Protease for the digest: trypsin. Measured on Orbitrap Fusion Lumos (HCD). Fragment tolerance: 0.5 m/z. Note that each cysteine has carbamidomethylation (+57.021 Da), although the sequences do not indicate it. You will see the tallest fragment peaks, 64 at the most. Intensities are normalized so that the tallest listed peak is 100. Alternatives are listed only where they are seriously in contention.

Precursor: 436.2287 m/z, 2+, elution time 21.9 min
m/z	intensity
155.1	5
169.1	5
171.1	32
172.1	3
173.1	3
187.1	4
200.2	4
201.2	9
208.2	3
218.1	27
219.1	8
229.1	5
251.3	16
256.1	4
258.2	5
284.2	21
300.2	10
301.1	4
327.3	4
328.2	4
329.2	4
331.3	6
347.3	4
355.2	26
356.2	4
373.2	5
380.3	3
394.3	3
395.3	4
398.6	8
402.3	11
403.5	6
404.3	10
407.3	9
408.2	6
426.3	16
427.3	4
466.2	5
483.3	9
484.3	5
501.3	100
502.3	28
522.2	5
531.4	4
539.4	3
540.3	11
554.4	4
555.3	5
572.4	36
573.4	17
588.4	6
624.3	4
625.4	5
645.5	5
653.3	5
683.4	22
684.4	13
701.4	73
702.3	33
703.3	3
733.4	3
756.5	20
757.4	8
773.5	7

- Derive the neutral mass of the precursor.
  870.443 Da, where the mass equals 2 times (m/z − 1.00728).

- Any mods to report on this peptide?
  No, nothing to report.

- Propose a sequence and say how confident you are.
    AVEAPGEAK (confidence 99%)

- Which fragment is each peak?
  [(171.1, "b2"), (200.2, "y2-18"), (201.2, "y2-17"), (218.1, "y2"), (251.3, "y5^2"), (300.2, "b3"), (347.3, "y3"), (404.3, "y4"), (483.3, "y5-18"), (501.3, "y5"), (502.3, "y5+i"), (554.4, "y6-18"), (555.3, "y6-17"), (572.4, "y6"), (573.4, "y6+i"), (683.4, "y7-18"), (701.4, "y7"), (702.3, "y7+i")]